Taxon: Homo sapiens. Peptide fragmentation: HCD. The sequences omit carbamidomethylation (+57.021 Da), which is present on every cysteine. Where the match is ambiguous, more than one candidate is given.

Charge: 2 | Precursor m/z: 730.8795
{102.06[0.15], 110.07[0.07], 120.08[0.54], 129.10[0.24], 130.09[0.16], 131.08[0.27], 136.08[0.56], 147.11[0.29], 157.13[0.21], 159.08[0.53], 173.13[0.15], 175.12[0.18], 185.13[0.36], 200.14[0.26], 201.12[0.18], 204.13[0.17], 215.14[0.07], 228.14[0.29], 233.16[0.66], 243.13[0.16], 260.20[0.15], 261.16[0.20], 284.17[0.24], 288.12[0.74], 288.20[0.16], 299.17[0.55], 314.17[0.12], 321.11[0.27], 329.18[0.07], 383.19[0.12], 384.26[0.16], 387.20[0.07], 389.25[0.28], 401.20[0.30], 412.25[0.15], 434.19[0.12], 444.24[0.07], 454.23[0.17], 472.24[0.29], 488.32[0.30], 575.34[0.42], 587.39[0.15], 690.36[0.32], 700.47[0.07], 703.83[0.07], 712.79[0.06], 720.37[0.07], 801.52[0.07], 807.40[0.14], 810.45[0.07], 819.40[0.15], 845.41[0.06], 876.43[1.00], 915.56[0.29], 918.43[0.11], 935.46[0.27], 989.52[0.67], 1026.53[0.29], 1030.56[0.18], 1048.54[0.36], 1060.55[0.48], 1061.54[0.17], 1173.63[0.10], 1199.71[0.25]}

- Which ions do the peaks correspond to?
  147.11 is y1, 260.20 is y2, 575.34 is y5, 690.36 is y6, 819.40 is y7, 876.43 is y8, 989.52 is y9, 1060.55 is y10, 1173.63 is y11, 159.08 is b2, 288.12 is b3, 401.20 is b4, 472.24 is b5, 129.10 is y1-H2O, 130.09 is y1-NH3, 383.19 is b4-H2O, 454.23 is b5-H2O, 131.08 is a2, 444.24 is a5, 157.13 is int LA-CO, 185.13 is int LA, 215.14 is int EL-CO, 243.13 is int EL, 314.17 is int AEL, 102.06 is imm. E

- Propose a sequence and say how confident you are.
  SAELALGEN[+0.9840]SEVLK
Probability: 99%
Next best: none found

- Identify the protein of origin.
  Aspartate aminotransferase, mitochondrial (GOT2, P00505), residues 109 to 122.

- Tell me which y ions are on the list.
  y1, y2, y5, y6, y7, y8, y9, y10 and y11.

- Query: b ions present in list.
  b2, b3, b4 and b5.

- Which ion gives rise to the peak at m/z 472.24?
  Ion: b5. m/z: 472.24. Corresponds to the first 5 residues (SAELA), charge 1+.